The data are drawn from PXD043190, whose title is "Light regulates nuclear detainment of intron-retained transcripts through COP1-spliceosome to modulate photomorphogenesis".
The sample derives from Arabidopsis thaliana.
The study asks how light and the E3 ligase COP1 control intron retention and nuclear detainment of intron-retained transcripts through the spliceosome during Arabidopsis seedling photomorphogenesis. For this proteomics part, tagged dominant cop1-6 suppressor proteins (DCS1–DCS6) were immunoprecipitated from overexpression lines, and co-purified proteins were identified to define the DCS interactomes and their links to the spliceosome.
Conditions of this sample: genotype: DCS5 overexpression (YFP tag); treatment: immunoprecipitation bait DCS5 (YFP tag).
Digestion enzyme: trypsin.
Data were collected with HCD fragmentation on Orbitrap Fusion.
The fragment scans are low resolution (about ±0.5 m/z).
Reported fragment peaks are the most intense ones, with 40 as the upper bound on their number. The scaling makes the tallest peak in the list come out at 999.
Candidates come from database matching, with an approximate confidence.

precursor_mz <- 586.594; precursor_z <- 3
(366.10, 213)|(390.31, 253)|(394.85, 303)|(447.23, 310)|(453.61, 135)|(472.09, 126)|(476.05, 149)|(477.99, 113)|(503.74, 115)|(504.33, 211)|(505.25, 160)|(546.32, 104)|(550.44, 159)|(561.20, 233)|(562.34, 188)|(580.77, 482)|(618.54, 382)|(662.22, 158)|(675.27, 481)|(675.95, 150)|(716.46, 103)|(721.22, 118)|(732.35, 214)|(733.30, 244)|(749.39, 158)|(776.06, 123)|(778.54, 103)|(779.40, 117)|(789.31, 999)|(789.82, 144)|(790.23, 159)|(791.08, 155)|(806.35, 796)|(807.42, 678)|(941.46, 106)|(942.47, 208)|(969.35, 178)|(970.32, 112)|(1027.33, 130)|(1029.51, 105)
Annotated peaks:
390.31,y4
447.23,y5
504.33,y6
561.20,y7
618.54,y8
675.27,y9
732.35,y10
789.31,y11
662.22,b8
749.39,b9
806.35,b10
969.35,b11
675.95,b18-H2O^2+
394.85,y11^2+ or b10-H2O^2+
580.77,precursor-H2O^3+
970.32,b11 isotope
Likeliest peptide: RGGYGGGGSGYGGGGGGGGSAR
Estimated confidence: very high, 99%
Modifications: none
Chemical formula: C69H104N28O27
Monoisotopic mass: 1756.7626 Da
Explained intensity: 58%
Bonds covered: 11 of 21
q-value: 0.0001
Observed mass: 1756.760 Da
Order taken from the database: R1-G8, G19-R22